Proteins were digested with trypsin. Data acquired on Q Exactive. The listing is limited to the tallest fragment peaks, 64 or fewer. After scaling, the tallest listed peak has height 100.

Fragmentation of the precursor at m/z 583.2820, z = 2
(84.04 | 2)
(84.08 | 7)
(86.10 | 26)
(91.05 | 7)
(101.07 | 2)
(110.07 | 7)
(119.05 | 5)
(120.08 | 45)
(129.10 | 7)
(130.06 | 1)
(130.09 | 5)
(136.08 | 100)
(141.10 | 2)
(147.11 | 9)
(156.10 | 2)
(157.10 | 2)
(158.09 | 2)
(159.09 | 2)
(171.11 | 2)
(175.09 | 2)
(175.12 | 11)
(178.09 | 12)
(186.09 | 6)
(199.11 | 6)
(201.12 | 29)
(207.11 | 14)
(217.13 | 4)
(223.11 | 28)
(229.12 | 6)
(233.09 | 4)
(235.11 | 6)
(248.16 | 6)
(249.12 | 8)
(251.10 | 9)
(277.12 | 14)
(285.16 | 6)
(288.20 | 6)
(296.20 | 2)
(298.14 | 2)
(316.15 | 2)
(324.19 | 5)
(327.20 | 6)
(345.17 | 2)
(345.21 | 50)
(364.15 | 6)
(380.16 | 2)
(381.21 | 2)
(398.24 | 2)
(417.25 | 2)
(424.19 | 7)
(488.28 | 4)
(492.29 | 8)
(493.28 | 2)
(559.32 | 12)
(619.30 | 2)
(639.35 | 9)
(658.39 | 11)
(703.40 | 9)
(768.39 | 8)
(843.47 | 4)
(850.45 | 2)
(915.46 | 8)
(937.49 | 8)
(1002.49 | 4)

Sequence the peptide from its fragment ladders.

Precursor m/z 583.2820 at 2+ works out to 1164.549 Da neutral mass.

y ladder (C-terminus first), start = water + proton (19.018):
y1 147.11: +128.09 = K
y2 248.16: +101.05 = T
y3 345.21: +97.05 = P
y5 639.35: +294.14 = possibly F + F
y6 768.39: +129.04 = E
y7 915.46: +147.07 = F
y8 1002.49: +87.03 = S
Beyond the last y ion, up to the whole peptide (MH+): 163.07 = Y

These steps get as far as YSFE<gap 294.14>PTK, leaving the gaps open.

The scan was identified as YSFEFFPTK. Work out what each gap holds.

Gap 294.14 -> FF (294.137)
Whole peptide: calculated 1164.549 Da, measured 1164.549.

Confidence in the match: secure, 99%
Marked peaks: {"84.04": "imm. E-18", "84.08": "imm. K-17", "120.08": "imm. F", "129.10": "y1-18", "130.09": "y1-17", "136.08": "imm. Y", "147.11": "y1", "171.11": "int. PT-28", "199.11": "int. PT", "207.11": "int. SF-28", "223.11": "a2", "233.09": "b2-18", "235.11": "int. SF", "248.16": "y2", "249.12": "int. FE-28", "251.10": "b2", "277.12": "int. FE", "327.20": "y3-18", "345.21": "y3", "364.15": "int. SFE", "380.16": "b3-18", "424.19": "int. FEF", "639.35": "y5", "768.39": "y6", "915.46": "y7", "1002.49": "y8"}